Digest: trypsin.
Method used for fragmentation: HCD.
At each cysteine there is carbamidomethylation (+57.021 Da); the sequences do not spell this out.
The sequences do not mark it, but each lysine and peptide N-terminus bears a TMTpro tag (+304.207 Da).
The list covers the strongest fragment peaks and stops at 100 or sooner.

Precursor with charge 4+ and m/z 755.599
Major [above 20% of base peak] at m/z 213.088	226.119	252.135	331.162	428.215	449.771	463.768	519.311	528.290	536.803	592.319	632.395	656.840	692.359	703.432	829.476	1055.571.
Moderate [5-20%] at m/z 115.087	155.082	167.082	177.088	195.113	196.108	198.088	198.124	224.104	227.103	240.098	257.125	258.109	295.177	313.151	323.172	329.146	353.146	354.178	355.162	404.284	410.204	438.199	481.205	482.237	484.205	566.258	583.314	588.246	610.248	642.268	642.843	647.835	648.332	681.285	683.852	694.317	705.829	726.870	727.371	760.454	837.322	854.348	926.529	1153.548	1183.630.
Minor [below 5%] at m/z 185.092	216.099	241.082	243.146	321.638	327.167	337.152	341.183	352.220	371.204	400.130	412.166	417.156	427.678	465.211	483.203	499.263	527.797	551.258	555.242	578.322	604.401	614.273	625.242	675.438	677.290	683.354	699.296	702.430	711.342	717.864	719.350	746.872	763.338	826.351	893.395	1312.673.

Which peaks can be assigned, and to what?
177.09 (y2), 331.16 (y4), 428.22 (y5), 588.25 (y6), 404.28 (b1), 519.31 (b2), 632.40 (b3), 703.43 (b4), 760.45 (b5), 1153.55 (b8), 216.10 (y3-H2O), 313.15 (y4-H2O), 410.20 (y5-H2O), 826.35 (y8-H2O), 829.48 (b6-H3PO4), 926.53 (b7-H3PO4), 1055.57 (b8-H3PO4), 1183.63 (b9-H3PO4), 1312.67 (b10-H3PO4), 604.40 (a3), 675.44 (a4), 226.12 (internal-PGA), 252.14 (internal-PPG), 323.17 (internal-PPGA), 329.15 (internal-QEA), 337.15 (internal-PEQ-H2O), 354.18 (internal-PQQ), 355.16 (internal-PEQ), 412.17 (internal-CPPG), 417.16 (internal-QQC), 438.20 (internal-PDPQ), 482.24 (internal-PQQQ), 483.20 (internal-QCPP), 484.21 (internal-PEQE), 555.24 (internal-PEQEA), 566.26 (internal-PDPQQ), 642.27 (internal-PQQQC), 694.32 (internal-PDPQQQ)

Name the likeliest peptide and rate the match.
VDLAGS(+79.97)PEQEASGLPDPQQQCPPGAS
Reliability: 99%
Runners-up: none

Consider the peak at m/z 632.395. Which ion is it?
m/z 632.395 is due to b3, that is, the first 3 residues (VDL), charge 1+.

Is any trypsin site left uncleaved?
No missed cleavages.